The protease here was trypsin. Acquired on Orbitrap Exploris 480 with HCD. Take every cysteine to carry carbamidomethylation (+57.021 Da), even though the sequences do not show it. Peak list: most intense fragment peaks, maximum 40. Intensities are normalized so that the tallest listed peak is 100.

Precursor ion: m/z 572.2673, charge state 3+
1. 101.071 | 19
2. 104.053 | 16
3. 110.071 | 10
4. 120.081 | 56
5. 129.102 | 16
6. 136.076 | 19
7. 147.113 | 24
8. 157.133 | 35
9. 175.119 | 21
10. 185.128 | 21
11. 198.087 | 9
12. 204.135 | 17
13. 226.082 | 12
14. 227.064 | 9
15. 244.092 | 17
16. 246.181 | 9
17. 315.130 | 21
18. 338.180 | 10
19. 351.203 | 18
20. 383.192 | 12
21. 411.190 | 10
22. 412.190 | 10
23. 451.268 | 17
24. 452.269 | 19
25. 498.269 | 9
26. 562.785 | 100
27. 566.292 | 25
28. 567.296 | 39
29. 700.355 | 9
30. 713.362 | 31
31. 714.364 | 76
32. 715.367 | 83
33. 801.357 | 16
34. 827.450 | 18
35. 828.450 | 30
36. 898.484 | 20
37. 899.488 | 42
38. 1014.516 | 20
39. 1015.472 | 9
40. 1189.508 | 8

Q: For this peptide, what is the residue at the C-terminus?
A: K (lysine).

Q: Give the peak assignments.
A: 147.113 [y(1)] | 204.135 [y(2)] | 351.203 [y(3)] | 498.269 [y(4)] | 700.355 [y(6)] | 1189.508 [y(11)] | 801.357 [y(15)^2+] | 185.128 [b(2)] | 129.102 [y(1)-H2O] | 157.133 [a(2)] | 104.053 [imm M] | 110.071 [imm H] | 120.081 [imm F]

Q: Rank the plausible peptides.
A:
#1 IAFGHDASDTMAFFGK	0.99
Likely interfering peptide: QDALFDIYR, charge 2, m/z 570.79; its peaks: 175.119 [y(1)] | 244.092 [b(2)] | 315.130 [b(3)] | 338.180 [y(2)] | 451.268 [y(3)] | 566.292 [y(4)] | 713.362 [y(5)]